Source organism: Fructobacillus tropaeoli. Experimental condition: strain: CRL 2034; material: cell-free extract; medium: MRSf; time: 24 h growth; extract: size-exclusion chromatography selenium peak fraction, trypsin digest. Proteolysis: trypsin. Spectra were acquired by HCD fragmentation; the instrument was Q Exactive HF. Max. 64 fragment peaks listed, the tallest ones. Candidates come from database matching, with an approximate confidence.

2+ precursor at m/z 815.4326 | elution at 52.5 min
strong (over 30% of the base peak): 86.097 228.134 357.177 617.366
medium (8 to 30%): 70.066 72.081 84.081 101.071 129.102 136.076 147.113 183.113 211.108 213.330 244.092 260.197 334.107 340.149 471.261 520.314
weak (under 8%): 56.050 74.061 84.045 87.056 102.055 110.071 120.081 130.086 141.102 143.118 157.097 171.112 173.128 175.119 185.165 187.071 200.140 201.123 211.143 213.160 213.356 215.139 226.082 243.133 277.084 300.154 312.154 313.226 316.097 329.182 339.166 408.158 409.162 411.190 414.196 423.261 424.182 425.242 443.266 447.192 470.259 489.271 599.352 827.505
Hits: {"LNELGEM(ox)PLPPYIK": 0.99}
Molecular formula: C75H120N16O22S
Error: +1.4 ppm
Bond coverage: 9 of 13
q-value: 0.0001
Protein: S-adenosylmethionine:tRNA ribosyltransferase-isomerase (queA, A0A3F3HDJ6)
Measured neutral mass: 1628.851 Da
Order not shown by the fragments: L1-N2, G5-M7, P8-L9
Assigned peaks:
y1 147.113
y2 260.197
y3 423.261
y4 520.314
y5 617.366
y7 827.505
b2 228.134
b3 357.177
b4 470.259
y1-H2O 129.102
y1-NH3 130.086
b2-NH3 211.108
b3-H2O 339.166
b3-NH3 340.149
a2 200.140
a3 329.182
internal-LG-CO 143.118
internal-LG 171.112
internal-GE 187.071
internal-PL 211.143
internal-EL-CO 215.139
internal-NE-H2O 226.082
internal-EL 243.133
internal-NE 244.092
internal-EM(ox) 277.084
internal-ELG 300.154
internal-GEM(ox)-H2O 316.097
internal-GEM(ox) 334.107
internal-NELG 414.196
internal-LGEM(ox) 447.192
internal-LPPY 471.261
imm(P) 70.066
imm(E-H2O) 84.045
imm(K-NH3) 84.081
imm(L/I) 86.097
imm(N) 87.056
imm(E) 102.055
imm(Y) 136.076